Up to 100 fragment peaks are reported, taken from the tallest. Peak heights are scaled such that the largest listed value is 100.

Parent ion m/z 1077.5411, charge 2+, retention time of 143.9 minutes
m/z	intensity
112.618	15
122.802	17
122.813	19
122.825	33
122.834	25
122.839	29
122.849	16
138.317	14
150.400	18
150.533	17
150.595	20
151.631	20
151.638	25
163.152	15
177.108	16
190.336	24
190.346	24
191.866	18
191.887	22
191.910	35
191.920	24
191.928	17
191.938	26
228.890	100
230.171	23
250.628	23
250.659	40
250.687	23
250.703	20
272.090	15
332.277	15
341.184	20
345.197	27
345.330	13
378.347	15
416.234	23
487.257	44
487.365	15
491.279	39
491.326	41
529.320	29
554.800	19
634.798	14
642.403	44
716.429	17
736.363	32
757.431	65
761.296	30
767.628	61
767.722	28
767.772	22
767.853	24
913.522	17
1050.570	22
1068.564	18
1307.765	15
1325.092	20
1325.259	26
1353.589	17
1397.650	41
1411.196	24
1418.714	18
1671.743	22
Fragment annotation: {"y6": 736.36, "y12": 1397.65, "b1": 345.20, "b2": 416.23, "b3": 529.32, "b4": 642.40, "b5": 757.43, "b7": 913.52, "b11": 1418.71, "intact tag": 230.17}
Leading candidate: [+229.1629]-DALLN[+0.9840]GVWGFDYPAETR
Reliability: moderate, 80%
Neutral mass: 2153.068 Da

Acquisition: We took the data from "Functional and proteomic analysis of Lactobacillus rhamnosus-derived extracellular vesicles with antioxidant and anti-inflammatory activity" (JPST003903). The origin of the sample is Lacticaseibacillus rhamnosus. Conditions of this sample: strain: BS-Pro-8 (KCTC 15876BP); material: bacterial vesicles (extracellular vesicles and cell-derived vesicles, pooled); method: TMT 6-plex, nano-LC C18, Orbitrap Exploris 480; tmt channels: extracellular vesicles and cell-derived vesicles. The peptides come from proteins digested with trypsin. The peptide ions were fragmented by HCD.